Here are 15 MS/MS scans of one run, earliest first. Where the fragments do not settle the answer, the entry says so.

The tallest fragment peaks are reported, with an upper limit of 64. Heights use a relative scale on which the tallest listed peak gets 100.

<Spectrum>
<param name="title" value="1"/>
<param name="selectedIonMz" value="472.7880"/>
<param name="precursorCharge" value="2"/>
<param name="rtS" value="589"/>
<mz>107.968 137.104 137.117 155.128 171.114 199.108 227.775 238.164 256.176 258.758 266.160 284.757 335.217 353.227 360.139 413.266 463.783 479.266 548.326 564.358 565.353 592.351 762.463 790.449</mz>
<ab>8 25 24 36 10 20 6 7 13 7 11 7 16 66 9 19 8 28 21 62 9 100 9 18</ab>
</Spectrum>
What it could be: not identified

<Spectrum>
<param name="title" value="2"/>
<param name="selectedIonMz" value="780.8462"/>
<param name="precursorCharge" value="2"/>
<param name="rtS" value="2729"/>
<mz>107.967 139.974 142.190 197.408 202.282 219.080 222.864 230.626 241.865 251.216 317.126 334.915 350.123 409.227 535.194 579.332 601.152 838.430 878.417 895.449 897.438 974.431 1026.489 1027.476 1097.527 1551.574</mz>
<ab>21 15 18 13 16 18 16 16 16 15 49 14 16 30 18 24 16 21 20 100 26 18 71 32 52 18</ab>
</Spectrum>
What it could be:
1. MGQM[Oxidation]AMGGAMGINNR[Label:13C(6)] (0.98)
Theoretical neutral mass: 1559.6772 Da | Backbone bonds with an ion: 7 of 14 | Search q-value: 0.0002
Peaks accounted for:
219.080,internal-M[Oxidation]A
317.126,b3
409.227,y3
535.194,b5
579.332,y5
838.430,y8
878.417,y9-NH3
895.449,y9
1026.489,y10
1097.527,y11

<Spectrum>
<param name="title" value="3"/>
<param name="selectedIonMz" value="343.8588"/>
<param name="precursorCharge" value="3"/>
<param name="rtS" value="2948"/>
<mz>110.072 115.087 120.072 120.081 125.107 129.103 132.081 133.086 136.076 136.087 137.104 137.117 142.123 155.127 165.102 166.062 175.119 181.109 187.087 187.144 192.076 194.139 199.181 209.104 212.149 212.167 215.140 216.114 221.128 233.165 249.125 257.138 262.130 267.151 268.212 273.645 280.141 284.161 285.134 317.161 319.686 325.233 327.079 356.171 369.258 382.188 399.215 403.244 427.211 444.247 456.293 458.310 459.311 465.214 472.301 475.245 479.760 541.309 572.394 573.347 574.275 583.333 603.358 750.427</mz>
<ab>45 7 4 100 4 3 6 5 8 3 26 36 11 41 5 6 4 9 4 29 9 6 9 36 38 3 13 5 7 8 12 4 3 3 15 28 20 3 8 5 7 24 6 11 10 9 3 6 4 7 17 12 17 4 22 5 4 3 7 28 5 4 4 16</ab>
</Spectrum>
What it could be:
1. AAHFFSTLK[Label:13C(6)15N(2)] (0.99)
Theoretical neutral mass: 1028.5535 Da | Backbone bonds with an ion: 8 of 8 | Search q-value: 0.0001
Peaks accounted for:
110.072,imm(H)
115.087,a2
120.081,imm(F)
137.117,y1-H2O
155.127,y1
262.130,b3-H2O
268.212,y2
280.141,b3
356.171,internal-AHF
369.258,y3
399.215,a4
427.211,b4
444.247,y7++
456.293,y4
479.760,y8++
574.275,b5
603.358,y5
750.427,y6

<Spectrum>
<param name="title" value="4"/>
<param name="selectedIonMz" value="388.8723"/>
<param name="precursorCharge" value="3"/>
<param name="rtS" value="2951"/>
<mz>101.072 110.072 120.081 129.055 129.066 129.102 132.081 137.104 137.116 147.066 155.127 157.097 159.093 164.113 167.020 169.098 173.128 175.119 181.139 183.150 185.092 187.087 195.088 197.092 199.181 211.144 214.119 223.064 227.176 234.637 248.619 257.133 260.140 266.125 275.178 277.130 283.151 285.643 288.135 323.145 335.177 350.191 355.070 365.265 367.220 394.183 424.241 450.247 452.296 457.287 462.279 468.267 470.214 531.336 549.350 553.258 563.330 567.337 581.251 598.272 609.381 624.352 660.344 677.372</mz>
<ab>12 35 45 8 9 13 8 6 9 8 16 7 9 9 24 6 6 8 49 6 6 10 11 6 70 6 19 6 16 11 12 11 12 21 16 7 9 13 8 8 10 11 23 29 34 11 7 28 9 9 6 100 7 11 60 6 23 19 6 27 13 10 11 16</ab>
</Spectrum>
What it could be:
1. AGHQFGVTWR[Label:13C(6)] (0.99)
Theoretical neutral mass: 1163.5932 Da | Backbone bonds with an ion: 8 of 9 | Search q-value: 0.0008
Peaks accounted for:
101.072,a2
110.072,imm(H)
120.081,imm(F)
129.066,b2
129.102,internal-GV-CO
157.097,internal-GV
159.093,imm(W)
164.113,y1-NH3
181.139,y1
195.088,internal-GH
234.637,y3++
260.140,internal-TW-CO
266.125,b3
288.135,internal-TW
323.145,internal-GHQ
350.191,y2-NH3
367.220,y2
394.183,b4
450.247,y7++
468.267,y3
470.214,internal-GHQF
567.337,y4
581.251,b6-NH3
598.272,b6
624.352,y5

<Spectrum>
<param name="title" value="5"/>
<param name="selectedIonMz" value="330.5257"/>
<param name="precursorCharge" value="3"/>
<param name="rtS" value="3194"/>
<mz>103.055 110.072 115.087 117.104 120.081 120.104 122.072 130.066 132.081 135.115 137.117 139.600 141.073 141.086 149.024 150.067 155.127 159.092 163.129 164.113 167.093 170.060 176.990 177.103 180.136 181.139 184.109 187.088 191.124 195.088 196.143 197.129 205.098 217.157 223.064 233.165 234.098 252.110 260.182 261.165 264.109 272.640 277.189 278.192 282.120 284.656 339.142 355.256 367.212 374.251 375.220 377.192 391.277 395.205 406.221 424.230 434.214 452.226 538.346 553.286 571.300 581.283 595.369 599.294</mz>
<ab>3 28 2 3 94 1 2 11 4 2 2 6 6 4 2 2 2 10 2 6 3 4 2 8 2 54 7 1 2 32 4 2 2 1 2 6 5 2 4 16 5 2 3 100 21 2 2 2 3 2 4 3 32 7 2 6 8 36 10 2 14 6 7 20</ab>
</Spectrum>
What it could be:
1. HGSLGFLPR[Label:13C(6)] (0.99)
Theoretical neutral mass: 988.5550 Da | Backbone bonds with an ion: 7 of 8 | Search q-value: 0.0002
Peaks accounted for:
110.072,imm(H)
120.081,imm(F)
139.600,y2++
163.129,y1-H2O
164.113,y1-NH3
167.093,a2
177.103,internal-GF-CO
181.139,y1
195.088,b2
196.143,y3++
205.098,internal-GF
260.182,y2-H2O
261.165,y2-NH3
264.109,b3-H2O
278.192,y2
282.120,b3
367.212,a4
374.251,y3-NH3
377.192,b4-H2O
391.277,y3
395.205,b4
424.230,a5
434.214,b5-H2O
452.226,b5
538.346,y4
571.300,a6
581.283,b6-H2O
595.369,y5
599.294,b6

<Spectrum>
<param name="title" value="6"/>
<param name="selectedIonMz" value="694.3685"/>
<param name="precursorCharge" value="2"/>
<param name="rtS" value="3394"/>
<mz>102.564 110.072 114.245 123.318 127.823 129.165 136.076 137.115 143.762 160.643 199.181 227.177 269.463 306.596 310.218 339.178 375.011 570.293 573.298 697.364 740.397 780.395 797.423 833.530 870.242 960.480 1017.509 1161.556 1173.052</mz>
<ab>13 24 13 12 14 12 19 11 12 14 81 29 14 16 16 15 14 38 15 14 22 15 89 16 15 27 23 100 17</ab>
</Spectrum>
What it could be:
1. LLGSGYGGLTGGSSR[Label:13C(6)] (0.90)
Theoretical neutral mass: 1386.7199 Da | Backbone bonds with an ion: 6 of 14 | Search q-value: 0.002
Peaks accounted for:
136.076,imm(Y)
199.181,a2
227.177,b2
570.293,y6
573.298,b6-H2O
740.397,y8
780.395,y9-NH3
797.423,y9
960.480,y10
1017.509,y11
1161.556,y13

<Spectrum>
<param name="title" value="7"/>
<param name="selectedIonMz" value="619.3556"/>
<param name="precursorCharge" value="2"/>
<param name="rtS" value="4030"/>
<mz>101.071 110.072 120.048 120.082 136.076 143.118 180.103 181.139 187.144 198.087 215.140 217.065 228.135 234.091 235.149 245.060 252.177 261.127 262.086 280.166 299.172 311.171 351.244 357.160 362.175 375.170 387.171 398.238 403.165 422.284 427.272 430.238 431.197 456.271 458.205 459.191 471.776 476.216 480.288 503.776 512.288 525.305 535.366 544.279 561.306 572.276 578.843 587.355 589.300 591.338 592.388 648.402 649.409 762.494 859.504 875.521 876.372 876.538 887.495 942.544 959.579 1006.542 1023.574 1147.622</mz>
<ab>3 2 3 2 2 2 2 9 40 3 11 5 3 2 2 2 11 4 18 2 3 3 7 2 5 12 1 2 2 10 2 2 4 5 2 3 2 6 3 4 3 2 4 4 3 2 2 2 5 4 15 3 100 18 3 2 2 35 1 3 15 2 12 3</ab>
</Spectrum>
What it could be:
1. TLM[Oxidation]NLGGLAVAR[Label:13C(6)] (0.99)
Theoretical neutral mass: 1236.6956 Da | Backbone bonds with an ion: 10 of 11 | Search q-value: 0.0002
Peaks accounted for:
181.139,y1
187.144,a2
215.140,b2
228.135,internal-NL
234.091,internal-M[Oxidation]N-CO
235.149,y2-NH3
252.177,y2
261.127,internal-LM[Oxidation]
262.086,internal-M[Oxidation]N
299.172,internal-GGLA
351.244,y3
362.175,b3
375.170,internal-LM[Oxidation]N
422.284,y4
458.205,b4-H2O
459.191,b4-NH3
476.216,b4
480.288,y10-CH4SO++
503.776,y10-NH3++
512.288,y10++
525.305,b5-CH4SO
535.366,y5
561.306,a5
572.276,b5-NH3
587.355,precursor-CH4SO++
589.300,b5
592.388,y6
649.409,y7
762.494,y8
859.504,y9-NH3
876.538,y9
959.579,y10-CH4SO
1006.542,y10-NH3
1023.574,y10

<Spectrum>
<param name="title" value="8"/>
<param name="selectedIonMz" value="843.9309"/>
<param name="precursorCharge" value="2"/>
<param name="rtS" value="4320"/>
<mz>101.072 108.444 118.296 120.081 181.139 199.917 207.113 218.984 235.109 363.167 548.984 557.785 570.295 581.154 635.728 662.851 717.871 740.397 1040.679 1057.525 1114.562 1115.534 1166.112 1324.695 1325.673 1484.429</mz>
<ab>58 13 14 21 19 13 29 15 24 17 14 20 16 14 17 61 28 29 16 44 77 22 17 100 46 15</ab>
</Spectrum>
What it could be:
1. SFQPLGPGYGISQSSR[Label:13C(6)] (0.90)
Theoretical neutral mass: 1685.8469 Da | Backbone bonds with an ion: 7 of 15 | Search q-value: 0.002
Peaks accounted for:
101.072,imm(Q)
120.081,imm(F)
181.139,y1
207.113,a2
235.109,b2
363.167,b3
557.785,y11++
570.295,y5
662.851,y13++
717.871,y14-H2O++
740.397,y7
1057.525,y10
1114.562,y11
1324.695,y13

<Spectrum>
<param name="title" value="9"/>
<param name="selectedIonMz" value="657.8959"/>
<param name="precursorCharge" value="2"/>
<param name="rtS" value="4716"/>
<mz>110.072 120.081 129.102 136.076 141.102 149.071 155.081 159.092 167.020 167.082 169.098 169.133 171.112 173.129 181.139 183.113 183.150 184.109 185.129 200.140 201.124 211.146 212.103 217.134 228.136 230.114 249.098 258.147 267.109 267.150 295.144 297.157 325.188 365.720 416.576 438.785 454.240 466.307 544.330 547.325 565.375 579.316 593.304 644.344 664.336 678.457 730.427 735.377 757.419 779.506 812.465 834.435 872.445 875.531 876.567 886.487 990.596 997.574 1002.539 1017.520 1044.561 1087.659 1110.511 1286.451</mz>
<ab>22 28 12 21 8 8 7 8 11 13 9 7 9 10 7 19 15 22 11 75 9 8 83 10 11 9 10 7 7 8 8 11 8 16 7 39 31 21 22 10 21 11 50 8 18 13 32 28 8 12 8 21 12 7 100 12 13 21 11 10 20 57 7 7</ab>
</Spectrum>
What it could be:
1. NLPNPTLVTIAR[Label:13C(6)] (0.99)
Theoretical neutral mass: 1313.7763 Da | Backbone bonds with an ion: 8 of 11 | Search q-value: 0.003
Peaks accounted for:
181.139,y1
200.140,a2
228.136,b2
325.188,b3
438.785,y8++
466.307,y4
544.330,y10++
565.375,y5
678.457,y6
779.506,y7
876.567,y8
990.596,y9
1087.659,y10

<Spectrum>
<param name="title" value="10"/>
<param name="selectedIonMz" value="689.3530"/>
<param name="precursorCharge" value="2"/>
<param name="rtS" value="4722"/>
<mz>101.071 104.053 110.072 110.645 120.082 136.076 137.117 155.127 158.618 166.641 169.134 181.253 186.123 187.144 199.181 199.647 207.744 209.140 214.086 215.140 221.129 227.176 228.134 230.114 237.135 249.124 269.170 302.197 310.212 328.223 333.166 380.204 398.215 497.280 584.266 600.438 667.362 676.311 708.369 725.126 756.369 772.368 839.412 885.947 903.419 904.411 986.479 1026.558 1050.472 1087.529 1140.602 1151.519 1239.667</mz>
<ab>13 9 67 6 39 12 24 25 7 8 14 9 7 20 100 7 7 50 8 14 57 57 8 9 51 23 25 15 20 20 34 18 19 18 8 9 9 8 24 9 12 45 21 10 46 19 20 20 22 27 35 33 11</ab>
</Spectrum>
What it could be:
1. LLTFMGM[Oxidation]AVENK[Label:13C(6)15N(2)] (0.95)
Theoretical neutral mass: 1376.6923 Da | Backbone bonds with an ion: 8 of 11 | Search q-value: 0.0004
Peaks accounted for:
104.053,imm(M)
120.082,imm(F)
137.117,y1-H2O
155.127,y1
187.144,internal-LT-CO
199.181,a2
215.140,internal-LT
221.129,internal-TF-CO
227.176,b2
249.124,internal-TF
269.170,y2
310.212,b3-H2O
328.223,b3
380.204,y3-H2O
398.215,y3
497.280,y4
772.368,y7
839.412,y8-CH4SO
903.419,y8
1050.472,y9
1087.529,y10-CH4SO
1151.519,y10

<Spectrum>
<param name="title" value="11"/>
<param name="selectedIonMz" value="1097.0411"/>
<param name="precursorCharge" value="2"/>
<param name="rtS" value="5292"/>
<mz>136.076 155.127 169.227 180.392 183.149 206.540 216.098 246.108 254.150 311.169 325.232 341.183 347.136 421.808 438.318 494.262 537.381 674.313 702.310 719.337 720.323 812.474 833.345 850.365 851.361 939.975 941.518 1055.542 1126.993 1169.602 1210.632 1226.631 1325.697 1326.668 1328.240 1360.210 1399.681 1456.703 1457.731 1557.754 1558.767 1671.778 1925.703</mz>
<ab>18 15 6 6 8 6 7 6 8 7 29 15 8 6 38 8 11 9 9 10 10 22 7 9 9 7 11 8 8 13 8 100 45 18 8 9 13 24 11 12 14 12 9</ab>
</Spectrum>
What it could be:
1. LTGSYNTMVGNNEGSMVLGLK[Label:13C(6)15N(2)] (0.90)
Theoretical neutral mass: 2192.0697 Da | Backbone bonds with an ion: 9 of 20 | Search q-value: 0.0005
Peaks accounted for:
136.076,imm(Y)
155.127,y1
216.098,internal-NT
246.108,internal-TGS
254.150,b3-H2O
325.232,y3
341.183,b4-H2O
347.136,internal-NTM
438.318,y4
537.381,y5
719.337,b7-H2O
720.323,b7-NH3
812.474,y8
850.365,b8-H2O
851.361,b8-NH3
941.518,y9
1169.602,y11
1226.631,y12
1325.697,y13

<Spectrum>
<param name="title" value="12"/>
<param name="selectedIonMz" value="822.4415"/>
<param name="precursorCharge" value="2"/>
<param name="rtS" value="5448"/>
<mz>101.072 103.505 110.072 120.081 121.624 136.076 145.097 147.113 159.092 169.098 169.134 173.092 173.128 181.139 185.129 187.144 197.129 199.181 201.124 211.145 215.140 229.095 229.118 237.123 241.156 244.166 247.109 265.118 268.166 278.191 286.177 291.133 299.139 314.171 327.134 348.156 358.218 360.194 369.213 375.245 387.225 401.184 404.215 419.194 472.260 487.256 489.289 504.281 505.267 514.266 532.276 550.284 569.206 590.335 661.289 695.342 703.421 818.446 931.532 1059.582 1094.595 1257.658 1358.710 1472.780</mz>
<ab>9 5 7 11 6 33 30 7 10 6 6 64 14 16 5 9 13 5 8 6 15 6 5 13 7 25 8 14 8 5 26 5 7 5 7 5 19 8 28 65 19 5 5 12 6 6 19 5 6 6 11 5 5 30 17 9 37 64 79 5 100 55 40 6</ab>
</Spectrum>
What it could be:
1. TALTYYLDITNPPR[Label:13C(6)] (0.99)
Theoretical neutral mass: 1642.8662 Da | Backbone bonds with an ion: 12 of 13 | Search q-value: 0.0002
Peaks accounted for:
136.076,imm(Y)
145.097,a2
173.092,b2
181.139,y1
185.129,internal-AL
187.144,internal-LT-CO
197.129,internal-LT-H2O
201.124,internal-LD-CO
215.140,internal-LT
229.118,internal-LD
237.123,internal-TY-CO
247.109,internal-TY-H2O
265.118,internal-TY
268.166,b3-H2O
278.191,y2
286.177,b3
299.139,internal-YY-CO
327.134,internal-YY
358.218,y3-NH3
369.213,b4-H2O
375.245,y3
387.225,b4
472.260,y4-NH3
489.289,y4
505.267,internal-YLDI
532.276,b5-H2O
550.284,b5
590.335,y5
695.342,b6-H2O
703.421,y6
818.446,y7
931.532,y8
1094.595,y9
1257.658,y10
1358.710,y11

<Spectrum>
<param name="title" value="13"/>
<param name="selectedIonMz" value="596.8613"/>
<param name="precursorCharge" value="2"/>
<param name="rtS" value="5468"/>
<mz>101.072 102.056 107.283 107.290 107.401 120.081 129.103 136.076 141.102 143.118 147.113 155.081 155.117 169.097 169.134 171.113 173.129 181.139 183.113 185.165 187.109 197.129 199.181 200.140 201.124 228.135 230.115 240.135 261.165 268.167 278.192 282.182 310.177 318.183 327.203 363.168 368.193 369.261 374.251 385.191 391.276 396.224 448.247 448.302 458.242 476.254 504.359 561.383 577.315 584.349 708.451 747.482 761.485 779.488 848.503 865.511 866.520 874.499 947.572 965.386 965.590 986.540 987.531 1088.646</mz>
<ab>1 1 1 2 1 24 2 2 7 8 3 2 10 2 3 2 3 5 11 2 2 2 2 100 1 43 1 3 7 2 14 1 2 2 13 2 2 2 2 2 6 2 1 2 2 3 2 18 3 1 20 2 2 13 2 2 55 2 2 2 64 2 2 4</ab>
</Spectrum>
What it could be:
1. NIVSAFGIIPR[Label:13C(6)] (0.99)
Theoretical neutral mass: 1191.7071 Da | Backbone bonds with an ion: 9 of 10 | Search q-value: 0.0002
Peaks accounted for:
120.081,imm(F)
143.118,internal-GI-CO
169.097,internal-VS-H2O
171.113,internal-GI
181.139,y1
187.109,internal-VS
200.140,a2
228.135,b2
261.165,y2-NH3
278.192,y2
310.177,b3-NH3
318.183,internal-FGI
327.203,b3
363.168,internal-SAFG
374.251,y3-NH3
391.276,y3
396.224,b4-H2O
504.359,y4
561.383,y5
708.451,y6
779.488,y7
848.503,y8-H2O
866.520,y8
947.572,y9-H2O
965.590,y9

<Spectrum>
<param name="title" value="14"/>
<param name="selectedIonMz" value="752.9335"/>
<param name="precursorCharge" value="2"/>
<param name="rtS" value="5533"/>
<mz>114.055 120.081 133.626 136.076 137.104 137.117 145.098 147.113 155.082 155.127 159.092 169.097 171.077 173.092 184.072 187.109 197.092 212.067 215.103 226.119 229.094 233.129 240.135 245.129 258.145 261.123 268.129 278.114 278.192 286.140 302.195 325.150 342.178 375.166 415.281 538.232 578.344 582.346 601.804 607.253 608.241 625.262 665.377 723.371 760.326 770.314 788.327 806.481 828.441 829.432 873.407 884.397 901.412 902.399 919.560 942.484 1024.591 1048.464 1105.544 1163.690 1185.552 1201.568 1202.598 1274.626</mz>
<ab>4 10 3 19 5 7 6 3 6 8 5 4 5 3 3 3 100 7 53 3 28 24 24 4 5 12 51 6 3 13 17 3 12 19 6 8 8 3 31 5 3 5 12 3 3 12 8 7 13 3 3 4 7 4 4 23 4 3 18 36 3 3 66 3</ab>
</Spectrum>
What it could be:
1. NNLPFLTNVTLPR[Label:13C(6)] (0.45)
Peaks accounted for:
120.081,imm(F)
212.067,b2-NH3
229.094,b2
278.192,y2
325.150,b3-NH3
342.178,b3
582.346,y10++
806.481,y7
919.560,y8
1163.690,y10

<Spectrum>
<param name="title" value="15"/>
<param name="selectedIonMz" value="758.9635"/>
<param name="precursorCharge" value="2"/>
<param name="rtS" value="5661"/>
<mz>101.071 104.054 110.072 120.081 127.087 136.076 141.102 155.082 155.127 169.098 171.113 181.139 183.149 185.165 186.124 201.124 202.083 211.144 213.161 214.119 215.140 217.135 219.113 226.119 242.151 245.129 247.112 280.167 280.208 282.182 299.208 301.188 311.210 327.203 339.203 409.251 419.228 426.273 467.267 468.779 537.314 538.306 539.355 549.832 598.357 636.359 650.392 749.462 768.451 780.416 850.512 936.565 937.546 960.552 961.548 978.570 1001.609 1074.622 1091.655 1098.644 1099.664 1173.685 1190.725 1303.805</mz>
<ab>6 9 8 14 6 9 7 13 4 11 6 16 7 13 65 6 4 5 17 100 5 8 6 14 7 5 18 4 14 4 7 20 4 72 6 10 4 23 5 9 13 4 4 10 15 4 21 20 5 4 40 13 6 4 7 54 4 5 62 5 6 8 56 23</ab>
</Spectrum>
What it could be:
1. NVIVLQTVLQEVR[Label:13C(6)] (0.99)
Theoretical neutral mass: 1515.9080 Da | Backbone bonds with an ion: 11 of 12 | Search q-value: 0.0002
Peaks accounted for:
101.071,imm(Q)
181.139,y1
185.165,internal-VI-CO
186.124,a2
201.124,internal-TV
213.161,internal-VI
214.119,b2
242.151,internal-LQ
280.208,y2
299.208,a3
327.203,b3
409.251,y3
426.273,b4
537.314,y4
539.355,b5
650.392,y5
749.462,y6
850.512,y7
960.552,y8-H2O
961.548,y8-NH3
978.570,y8
1074.622,y9-NH3
1091.655,y9
1173.685,y10-NH3
1190.725,y10
1303.805,y11

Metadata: The sample derives from Homo sapiens. The sample: strain: SNU-1; material: cells; health: stomach cancer; fraction: fraction 7. Digestion protease: trypsin. Instrument: Q Exactive; fragmentation: HCD.